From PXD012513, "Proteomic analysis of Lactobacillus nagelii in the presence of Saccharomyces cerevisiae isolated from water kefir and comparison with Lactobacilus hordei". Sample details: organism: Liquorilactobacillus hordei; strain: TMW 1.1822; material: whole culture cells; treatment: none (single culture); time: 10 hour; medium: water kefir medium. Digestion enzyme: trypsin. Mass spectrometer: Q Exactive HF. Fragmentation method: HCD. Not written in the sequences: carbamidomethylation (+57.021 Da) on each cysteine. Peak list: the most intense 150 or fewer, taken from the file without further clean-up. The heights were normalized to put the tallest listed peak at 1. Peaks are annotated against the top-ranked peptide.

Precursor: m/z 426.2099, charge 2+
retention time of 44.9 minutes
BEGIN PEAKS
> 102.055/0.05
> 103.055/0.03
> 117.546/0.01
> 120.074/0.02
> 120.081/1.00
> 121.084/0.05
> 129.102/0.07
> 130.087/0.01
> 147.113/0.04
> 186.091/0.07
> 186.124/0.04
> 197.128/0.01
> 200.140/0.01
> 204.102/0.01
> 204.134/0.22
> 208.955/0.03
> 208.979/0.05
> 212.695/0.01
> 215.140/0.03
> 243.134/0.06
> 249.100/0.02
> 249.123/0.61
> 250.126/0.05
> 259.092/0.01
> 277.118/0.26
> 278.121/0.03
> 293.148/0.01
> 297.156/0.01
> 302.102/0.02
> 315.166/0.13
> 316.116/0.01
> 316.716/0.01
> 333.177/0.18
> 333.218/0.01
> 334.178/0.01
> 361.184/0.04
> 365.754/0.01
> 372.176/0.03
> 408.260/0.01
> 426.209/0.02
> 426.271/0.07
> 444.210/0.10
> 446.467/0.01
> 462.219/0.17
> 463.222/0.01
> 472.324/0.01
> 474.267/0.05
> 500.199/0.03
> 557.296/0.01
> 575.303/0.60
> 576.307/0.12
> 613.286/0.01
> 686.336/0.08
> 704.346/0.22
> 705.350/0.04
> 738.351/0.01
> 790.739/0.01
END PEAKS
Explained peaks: 147.11 [y1] | 204.13 [y2] | 333.18 [y3] | 462.22 [y4] | 575.30 [y5] | 704.35 [y6] | 277.12 [b2] | 129.10 [y1-H2O] | 130.09 [y1-NH3] | 186.12 [y2-H2O] | 315.17 [y3-H2O] | 444.21 [y4-H2O] | 557.30 [y5-H2O] | 686.34 [y6-H2O] | 249.12 [a2] | 426.21 [p²⁺] | 215.14 [internal EI-CO] | 243.13 [internal EI] | 259.09 [internal EE] | 316.12 [internal EEG] | 372.18 [internal EIE] | 102.06 [E immonium] | 120.08 [F immonium] | 121.08 [F immonium isotope] | 250.13 [a2 isotope] | 278.12 [b2 isotope] | 334.18 [y3 isotope] | 463.22 [y4 isotope] | 576.31 [y5 isotope] | 705.35 [y6 isotope]
Candidates, best first:
1) FEIEEGK | 99%
Calculated mass: 850.4072 Da
Mass error: -2.3 ppm
Backbone bonds with an ion: 6 of 6
From protein: Acyl carrier protein (acpP, A0A3Q8CM62)
Species: Liquorilactobacillus hordei
Measured neutral mass: 850.405 Da
Stretches of unproven order: none